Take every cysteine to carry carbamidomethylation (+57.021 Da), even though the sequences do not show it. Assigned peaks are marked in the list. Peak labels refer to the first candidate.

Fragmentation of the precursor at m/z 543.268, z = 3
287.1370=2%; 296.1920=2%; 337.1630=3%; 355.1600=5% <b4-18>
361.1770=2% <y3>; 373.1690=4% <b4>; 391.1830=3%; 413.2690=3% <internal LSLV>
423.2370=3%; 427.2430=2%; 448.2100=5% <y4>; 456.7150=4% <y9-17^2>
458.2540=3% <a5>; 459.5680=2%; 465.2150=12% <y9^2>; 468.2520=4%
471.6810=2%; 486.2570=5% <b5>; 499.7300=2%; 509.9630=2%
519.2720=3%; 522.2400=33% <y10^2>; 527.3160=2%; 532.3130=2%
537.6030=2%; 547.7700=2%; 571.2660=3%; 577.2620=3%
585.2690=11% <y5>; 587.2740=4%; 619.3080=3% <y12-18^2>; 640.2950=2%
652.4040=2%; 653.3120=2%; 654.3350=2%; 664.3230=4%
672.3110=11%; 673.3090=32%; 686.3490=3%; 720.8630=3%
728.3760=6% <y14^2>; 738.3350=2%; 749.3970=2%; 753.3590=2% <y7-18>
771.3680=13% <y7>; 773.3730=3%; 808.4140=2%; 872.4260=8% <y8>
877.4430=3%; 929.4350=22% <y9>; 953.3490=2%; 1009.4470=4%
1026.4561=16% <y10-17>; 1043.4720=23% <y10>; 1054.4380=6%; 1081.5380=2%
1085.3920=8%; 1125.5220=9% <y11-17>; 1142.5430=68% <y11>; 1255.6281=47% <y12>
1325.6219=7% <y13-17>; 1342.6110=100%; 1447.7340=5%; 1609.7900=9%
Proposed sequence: GDLSLVNGTVSHSADR (99%)
Theoretical neutral mass: 1626.7962 Da
Explained intensity: 55%
Backbone bonds with an ion: 10 of 15
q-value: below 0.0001
Protein: Inorganic pyrophosphatase (PDIGIT_LOCUS2079, A0A9W4U635)
Precursor neutral mass: 1626.782 Da
Order taken from the database: G1-D2, L3-S4, V10-S11, A14-R16

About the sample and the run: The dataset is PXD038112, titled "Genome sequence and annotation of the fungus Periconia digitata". Sample source (organism): Periconia digitata. The sample: strain: Y3 (CNCM I-4278); material: mycelium. Protease used: trypsin. Which instrument? timsTOF Pro.